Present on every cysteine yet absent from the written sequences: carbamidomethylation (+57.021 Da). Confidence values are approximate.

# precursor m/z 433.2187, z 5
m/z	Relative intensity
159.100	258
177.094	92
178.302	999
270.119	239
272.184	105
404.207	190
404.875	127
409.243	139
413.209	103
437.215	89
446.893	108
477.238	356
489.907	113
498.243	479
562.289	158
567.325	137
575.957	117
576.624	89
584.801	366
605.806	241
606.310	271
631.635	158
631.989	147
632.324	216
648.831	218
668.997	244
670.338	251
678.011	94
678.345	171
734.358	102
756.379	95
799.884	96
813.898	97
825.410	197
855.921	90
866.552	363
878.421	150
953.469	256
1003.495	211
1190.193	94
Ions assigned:
* 159.10 = z1+
* 272.18 = z2+
* 409.24 = z3+
* 498.24 = z8++
* 562.29 = z9++
* 605.81 = z10++
* 404.21 = z10+++
* 446.89 = z11+++
* 734.36 = z12++
* 489.91 = z12+++
* 631.99 = z16+++
* 270.12 = c2+
* 567.33 = c5+
* 825.41 = c7+
* 413.21 = c7++
* 953.47 = c8+
* 477.24 = c8++
* 584.80 = c10++
* 648.83 = c11++
* 756.38 = c13++
* 669.00 = c17+++
* 606.31 = z10++ 13C
* 632.32 = z16+++ 13C
Best match: DHALLEEQSKQQSNEHLR (very high)
Modified residues: none
Theoretical neutral mass: 2161.0512 Da
Mass error: +2.7 ppm
Matched intensity: 59%
Taxon: Homo sapiens
Order taken from the database: D1-H2, A3-L5, Q12-S13, N14-E15

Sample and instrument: The sample material stems from Homo sapiens. Conditions of this sample: strain: U2OS; material: cells; genotype: HPF1 knockout; treatment: hydrogen peroxide; dose: 2 mM; time: 10 min; extract: nuclear soluble fraction, mono-ADP-ribose peptide enrichment. Digestion: trypsin. Spectra were recorded on Orbitrap Fusion Lumos using ETD fragmentation.